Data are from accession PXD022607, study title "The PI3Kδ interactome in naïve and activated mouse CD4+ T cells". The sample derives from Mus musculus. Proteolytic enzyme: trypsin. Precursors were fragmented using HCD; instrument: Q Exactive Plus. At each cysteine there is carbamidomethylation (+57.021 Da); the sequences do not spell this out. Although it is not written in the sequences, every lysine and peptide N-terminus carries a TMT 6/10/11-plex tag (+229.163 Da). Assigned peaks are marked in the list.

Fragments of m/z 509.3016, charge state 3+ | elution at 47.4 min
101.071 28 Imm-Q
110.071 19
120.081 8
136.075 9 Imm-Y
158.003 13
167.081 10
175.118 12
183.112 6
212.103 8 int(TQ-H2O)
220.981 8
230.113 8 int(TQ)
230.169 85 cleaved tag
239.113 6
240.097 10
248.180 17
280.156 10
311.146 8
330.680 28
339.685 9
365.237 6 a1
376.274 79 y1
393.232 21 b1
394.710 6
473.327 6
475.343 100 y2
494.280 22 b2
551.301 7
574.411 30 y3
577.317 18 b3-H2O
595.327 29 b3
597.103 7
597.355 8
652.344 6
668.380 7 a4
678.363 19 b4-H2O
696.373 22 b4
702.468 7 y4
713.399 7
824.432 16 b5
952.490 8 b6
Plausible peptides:
* YTTTQQVVK 99%
Calculated monoisotopic mass: 1524.8917 Da
Cleavages seen: 8 of 8
Protein match: E3 ubiquitin-protein ligase UBR4 (Ubr4, A2AN08)
Residues: 3553-3561